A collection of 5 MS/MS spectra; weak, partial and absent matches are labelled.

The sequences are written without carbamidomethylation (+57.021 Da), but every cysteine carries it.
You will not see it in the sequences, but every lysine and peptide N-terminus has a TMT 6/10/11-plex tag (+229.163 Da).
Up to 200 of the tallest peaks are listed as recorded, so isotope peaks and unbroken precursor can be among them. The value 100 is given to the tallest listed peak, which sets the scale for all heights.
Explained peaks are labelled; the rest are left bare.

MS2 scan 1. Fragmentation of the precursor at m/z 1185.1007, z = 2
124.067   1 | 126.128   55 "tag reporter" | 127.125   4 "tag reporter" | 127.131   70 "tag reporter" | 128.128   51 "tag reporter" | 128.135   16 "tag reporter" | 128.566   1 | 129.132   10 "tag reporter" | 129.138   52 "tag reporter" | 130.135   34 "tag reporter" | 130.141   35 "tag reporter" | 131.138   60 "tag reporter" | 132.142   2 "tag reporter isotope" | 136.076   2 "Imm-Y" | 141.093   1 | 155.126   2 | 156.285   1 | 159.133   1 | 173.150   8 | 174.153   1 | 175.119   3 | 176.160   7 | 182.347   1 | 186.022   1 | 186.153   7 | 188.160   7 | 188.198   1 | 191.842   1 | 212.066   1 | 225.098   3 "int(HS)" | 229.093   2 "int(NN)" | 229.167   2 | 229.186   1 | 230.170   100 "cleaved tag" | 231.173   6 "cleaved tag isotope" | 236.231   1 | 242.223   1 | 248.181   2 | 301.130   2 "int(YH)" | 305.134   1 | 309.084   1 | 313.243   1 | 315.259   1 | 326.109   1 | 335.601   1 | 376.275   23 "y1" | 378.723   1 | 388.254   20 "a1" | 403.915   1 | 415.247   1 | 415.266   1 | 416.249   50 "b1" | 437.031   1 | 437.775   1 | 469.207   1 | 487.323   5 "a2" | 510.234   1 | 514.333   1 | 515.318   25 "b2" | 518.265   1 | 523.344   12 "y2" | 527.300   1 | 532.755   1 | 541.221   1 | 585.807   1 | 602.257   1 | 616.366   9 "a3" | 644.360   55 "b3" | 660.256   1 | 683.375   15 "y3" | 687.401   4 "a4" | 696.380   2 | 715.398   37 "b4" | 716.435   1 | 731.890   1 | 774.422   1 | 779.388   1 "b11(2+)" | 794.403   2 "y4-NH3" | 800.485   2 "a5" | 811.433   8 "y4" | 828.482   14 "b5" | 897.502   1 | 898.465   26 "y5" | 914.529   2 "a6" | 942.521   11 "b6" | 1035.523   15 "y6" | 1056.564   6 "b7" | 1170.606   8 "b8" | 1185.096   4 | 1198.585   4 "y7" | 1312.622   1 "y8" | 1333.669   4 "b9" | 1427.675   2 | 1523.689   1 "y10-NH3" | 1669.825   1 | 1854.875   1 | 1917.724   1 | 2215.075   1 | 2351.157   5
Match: WVEALNNNYHSQCFK via the M+1 peak
Est. probability: 0.99
Not ruled out: none

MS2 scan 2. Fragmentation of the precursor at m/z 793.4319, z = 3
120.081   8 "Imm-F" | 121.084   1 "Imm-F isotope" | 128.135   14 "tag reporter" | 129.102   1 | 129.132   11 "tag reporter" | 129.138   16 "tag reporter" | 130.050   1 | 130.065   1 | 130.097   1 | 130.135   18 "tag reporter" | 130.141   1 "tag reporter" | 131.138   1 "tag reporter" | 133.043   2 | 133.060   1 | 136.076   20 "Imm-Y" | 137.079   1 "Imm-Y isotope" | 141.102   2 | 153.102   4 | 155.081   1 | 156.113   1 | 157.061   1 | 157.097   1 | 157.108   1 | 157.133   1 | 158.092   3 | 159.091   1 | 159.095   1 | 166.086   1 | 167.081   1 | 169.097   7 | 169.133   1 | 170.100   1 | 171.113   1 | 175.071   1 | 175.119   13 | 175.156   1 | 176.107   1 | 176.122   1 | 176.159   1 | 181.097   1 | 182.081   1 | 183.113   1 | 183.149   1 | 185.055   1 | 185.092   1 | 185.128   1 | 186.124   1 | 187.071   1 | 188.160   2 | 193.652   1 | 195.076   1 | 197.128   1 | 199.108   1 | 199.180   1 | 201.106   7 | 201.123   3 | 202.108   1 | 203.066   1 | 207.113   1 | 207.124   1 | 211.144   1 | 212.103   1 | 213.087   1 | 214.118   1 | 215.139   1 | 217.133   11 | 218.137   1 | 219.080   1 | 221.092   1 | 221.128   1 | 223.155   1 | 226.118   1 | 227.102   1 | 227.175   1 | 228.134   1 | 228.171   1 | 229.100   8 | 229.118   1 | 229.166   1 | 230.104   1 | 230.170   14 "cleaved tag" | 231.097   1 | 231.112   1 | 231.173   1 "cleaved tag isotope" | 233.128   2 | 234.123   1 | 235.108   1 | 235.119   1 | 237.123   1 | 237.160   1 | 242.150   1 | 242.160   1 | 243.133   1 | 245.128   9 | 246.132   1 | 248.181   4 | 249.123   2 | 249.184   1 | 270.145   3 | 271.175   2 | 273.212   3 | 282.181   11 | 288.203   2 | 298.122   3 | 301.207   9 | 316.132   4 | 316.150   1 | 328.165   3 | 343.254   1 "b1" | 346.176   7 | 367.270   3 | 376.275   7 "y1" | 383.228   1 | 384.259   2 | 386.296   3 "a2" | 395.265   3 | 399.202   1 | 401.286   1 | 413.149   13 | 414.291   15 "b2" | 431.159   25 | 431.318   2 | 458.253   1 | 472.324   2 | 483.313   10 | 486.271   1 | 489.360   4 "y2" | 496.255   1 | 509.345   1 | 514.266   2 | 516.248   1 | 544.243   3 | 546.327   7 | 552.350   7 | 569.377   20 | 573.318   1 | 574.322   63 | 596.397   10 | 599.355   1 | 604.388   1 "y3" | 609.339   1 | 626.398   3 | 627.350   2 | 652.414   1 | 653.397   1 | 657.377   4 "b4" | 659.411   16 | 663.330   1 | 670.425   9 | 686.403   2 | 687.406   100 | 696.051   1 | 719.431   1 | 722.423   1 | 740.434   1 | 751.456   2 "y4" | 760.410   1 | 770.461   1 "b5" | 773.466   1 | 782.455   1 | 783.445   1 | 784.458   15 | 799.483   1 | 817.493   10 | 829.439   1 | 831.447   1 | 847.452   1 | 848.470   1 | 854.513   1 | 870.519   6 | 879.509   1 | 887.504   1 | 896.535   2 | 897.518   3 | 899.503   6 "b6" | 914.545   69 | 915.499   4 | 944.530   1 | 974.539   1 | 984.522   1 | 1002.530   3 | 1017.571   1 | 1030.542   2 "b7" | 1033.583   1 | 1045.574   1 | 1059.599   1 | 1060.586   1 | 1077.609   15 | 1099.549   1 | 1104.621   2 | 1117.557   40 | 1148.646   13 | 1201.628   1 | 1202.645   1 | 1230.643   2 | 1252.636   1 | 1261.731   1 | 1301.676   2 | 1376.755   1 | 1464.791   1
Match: LAQDLEMYGVNYFDIK via the M+1 peak
Est. probability: 0.75
Not ruled out: none

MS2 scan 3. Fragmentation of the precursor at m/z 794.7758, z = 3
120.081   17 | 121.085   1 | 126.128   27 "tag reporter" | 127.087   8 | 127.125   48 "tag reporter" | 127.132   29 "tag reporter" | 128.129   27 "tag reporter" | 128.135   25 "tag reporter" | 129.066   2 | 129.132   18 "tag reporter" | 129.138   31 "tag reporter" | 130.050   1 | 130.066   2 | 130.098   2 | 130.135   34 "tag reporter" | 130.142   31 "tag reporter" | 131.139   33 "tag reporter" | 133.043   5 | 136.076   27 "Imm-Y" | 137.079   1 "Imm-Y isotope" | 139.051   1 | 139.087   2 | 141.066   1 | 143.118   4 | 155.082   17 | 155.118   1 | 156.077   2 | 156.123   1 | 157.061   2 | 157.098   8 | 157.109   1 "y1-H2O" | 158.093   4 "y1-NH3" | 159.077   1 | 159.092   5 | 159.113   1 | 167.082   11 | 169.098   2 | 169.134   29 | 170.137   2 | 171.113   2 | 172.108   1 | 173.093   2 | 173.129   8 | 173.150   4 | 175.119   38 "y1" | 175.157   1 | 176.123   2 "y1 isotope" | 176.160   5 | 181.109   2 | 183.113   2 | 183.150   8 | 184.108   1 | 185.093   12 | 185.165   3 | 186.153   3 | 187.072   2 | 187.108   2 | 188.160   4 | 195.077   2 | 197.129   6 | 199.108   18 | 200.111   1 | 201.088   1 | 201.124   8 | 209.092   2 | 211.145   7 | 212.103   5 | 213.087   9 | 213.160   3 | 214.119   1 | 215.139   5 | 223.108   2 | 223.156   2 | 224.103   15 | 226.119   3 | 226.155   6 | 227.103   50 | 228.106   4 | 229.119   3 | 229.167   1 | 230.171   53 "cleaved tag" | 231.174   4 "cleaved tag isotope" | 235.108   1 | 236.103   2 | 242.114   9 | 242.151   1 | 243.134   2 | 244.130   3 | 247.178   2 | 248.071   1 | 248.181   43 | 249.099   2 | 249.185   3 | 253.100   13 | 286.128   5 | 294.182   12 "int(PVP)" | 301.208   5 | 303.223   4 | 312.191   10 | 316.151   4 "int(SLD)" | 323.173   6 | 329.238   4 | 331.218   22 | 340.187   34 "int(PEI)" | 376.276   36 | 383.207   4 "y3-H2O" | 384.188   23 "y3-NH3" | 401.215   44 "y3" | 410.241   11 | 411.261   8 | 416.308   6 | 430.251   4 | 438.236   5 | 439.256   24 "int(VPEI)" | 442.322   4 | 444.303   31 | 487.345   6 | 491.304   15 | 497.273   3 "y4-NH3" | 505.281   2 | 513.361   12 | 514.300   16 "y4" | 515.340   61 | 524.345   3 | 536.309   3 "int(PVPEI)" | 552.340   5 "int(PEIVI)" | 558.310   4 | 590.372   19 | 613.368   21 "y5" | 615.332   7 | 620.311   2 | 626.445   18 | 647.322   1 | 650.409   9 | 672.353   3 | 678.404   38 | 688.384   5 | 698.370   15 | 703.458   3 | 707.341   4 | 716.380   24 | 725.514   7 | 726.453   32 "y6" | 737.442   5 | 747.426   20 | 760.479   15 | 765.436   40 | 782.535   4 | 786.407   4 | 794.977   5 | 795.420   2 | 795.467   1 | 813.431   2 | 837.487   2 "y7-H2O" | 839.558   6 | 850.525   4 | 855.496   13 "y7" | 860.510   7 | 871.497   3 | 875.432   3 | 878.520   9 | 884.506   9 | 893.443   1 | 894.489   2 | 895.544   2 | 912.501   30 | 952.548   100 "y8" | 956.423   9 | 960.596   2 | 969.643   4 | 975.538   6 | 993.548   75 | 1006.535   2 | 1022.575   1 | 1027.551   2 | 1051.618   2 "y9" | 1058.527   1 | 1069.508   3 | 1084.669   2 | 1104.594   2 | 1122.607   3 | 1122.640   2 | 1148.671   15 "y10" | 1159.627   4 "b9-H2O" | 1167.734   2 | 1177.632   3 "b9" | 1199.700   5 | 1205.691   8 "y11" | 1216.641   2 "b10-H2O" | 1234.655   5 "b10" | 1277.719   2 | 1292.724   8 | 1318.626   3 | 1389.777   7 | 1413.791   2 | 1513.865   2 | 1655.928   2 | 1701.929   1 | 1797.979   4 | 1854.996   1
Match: SLAYSLDPTGPVPEIVIPER
Est. probability: 0.90
Not ruled out: none
Mass error: +0.4 ppm

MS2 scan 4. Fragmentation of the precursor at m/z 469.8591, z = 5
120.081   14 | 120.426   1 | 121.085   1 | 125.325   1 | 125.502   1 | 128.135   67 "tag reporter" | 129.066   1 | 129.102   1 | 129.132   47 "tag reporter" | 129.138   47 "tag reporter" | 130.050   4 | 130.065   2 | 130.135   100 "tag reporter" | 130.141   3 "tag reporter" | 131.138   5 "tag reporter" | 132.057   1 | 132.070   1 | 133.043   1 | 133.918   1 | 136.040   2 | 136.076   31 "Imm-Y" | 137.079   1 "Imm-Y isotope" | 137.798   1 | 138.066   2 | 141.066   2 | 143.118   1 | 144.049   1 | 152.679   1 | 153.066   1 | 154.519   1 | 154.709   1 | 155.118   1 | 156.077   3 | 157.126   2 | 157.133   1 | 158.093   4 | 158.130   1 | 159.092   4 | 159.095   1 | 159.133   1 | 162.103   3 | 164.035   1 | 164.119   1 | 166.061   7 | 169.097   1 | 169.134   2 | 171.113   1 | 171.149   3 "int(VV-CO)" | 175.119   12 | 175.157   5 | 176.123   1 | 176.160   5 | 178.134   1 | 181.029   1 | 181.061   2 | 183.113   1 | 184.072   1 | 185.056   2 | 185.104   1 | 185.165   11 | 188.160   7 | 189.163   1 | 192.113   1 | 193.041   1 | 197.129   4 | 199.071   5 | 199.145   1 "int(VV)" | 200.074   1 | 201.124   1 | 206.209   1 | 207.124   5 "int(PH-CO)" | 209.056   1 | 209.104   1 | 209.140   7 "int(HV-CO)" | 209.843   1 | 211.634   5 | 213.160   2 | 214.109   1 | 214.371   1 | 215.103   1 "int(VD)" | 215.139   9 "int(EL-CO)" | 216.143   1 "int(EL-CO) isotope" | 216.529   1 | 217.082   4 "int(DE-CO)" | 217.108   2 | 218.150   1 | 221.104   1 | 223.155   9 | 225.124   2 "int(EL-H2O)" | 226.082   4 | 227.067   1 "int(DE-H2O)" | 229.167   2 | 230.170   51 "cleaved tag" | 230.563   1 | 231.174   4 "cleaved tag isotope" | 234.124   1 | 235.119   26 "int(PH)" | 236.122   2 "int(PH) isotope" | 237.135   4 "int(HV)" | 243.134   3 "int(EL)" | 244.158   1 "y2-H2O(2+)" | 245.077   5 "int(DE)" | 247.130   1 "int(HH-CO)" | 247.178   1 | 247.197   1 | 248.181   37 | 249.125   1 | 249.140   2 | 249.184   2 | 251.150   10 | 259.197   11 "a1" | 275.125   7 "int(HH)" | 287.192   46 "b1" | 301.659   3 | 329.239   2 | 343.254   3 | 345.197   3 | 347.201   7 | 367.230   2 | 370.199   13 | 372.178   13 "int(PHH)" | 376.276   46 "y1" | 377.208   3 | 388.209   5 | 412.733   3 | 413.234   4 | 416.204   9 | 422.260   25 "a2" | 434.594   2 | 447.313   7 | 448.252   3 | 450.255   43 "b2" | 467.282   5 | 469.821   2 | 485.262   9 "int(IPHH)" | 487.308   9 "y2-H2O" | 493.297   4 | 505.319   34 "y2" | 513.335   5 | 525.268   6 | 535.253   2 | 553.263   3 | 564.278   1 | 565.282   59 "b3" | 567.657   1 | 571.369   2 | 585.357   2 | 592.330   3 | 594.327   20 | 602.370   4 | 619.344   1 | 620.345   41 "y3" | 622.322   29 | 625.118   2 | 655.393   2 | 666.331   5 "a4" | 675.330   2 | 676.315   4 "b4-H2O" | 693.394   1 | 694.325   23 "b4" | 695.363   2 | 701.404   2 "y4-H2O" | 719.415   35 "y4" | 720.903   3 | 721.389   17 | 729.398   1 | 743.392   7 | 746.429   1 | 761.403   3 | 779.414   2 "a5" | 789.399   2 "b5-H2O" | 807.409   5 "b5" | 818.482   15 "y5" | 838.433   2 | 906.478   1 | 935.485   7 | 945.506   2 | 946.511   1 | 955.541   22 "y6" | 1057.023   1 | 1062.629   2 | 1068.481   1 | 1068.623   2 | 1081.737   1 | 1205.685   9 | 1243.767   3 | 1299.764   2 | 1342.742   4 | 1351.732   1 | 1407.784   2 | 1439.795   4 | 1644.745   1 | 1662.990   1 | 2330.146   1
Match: GYDELIPHHVHVVDEK
Est. probability: 0.99
Not ruled out: none
Mass error: +0.4 ppm

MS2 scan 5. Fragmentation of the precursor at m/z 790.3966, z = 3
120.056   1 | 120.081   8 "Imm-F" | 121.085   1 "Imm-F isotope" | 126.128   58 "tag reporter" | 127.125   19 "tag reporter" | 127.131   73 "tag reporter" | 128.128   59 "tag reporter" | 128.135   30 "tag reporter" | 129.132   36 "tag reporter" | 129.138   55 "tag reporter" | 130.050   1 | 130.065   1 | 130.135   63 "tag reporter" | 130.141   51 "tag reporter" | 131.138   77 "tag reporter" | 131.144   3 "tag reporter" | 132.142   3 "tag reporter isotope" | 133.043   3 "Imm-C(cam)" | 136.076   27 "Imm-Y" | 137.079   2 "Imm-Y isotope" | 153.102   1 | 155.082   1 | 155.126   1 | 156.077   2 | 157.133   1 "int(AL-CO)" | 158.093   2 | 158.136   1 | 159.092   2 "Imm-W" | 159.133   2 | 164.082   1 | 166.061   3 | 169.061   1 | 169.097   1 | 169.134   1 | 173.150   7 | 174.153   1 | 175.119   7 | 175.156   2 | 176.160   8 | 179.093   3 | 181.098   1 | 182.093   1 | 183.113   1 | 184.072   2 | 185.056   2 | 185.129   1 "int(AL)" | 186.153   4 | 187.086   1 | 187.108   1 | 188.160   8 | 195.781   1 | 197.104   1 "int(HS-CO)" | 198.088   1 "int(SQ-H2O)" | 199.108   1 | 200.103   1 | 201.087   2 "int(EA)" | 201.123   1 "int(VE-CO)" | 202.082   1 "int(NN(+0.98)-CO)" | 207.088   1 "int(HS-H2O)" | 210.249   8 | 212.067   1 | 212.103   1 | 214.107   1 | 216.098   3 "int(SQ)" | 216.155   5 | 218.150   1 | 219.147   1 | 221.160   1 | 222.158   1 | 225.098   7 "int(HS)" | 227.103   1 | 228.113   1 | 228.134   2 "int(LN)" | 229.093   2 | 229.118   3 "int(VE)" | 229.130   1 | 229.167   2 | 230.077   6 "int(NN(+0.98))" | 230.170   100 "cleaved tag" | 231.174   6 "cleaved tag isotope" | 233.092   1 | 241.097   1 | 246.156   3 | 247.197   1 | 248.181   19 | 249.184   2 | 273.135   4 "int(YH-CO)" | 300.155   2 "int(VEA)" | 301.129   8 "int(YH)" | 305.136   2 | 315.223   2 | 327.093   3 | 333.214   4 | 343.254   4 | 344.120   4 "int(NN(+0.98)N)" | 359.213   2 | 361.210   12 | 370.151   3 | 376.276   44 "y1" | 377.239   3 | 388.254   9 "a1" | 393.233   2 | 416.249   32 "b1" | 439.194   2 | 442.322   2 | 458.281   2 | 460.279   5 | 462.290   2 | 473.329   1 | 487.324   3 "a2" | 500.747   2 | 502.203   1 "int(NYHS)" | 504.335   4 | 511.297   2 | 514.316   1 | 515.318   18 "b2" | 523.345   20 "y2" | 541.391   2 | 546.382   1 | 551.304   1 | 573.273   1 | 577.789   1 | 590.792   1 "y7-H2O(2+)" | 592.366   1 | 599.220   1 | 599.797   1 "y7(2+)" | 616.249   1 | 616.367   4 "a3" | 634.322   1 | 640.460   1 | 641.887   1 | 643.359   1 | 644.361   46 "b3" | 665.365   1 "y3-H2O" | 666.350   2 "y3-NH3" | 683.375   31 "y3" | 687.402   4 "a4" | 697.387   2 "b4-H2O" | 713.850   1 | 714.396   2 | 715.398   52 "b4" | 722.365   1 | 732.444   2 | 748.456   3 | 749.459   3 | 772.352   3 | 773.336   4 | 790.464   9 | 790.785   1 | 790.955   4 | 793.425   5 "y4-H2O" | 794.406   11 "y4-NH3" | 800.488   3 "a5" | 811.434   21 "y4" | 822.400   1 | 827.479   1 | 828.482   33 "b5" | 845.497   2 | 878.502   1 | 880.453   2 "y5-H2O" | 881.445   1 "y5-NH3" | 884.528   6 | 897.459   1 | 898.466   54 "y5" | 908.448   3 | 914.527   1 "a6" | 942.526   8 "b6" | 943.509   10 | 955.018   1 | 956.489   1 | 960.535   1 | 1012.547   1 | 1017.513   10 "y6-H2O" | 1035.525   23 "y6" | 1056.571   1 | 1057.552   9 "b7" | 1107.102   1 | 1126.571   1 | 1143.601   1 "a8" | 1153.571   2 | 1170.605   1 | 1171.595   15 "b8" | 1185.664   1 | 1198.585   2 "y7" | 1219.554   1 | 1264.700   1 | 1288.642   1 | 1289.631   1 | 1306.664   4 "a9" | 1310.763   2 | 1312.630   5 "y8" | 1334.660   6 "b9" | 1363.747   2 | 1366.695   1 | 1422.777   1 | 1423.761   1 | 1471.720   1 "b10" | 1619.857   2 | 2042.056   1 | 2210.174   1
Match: WVEALNN(+0.98)NYHSQCFK
Est. probability: 0.50
Not ruled out: WVEALN(+0.98)NNYHSQCFK - 0.45
Same sequence; the site is what is uncertain.

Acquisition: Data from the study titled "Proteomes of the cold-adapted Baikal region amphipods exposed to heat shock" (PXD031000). Whole animals (pooled for small species); reduction with TCEP, alkylation with IAA, trypsin digestion and TMT 10-plex labelling on SP3 beads; nano-UPLC C18 150-min gradient, chip-based ESI, Q Exactive HCD. Recorded for this sample: organism: Eulimnogammarus verrucosus; material: whole body; mixed conditions: heat shock (24.6 °C, 24 h), control 6 °C before and after exposition, pooled reference. The digesting enzyme was trypsin. The instrument used was Q Exactive. The peak lists were processed by MaxQuant, which moves fragments of known charge to their 1+ m/z.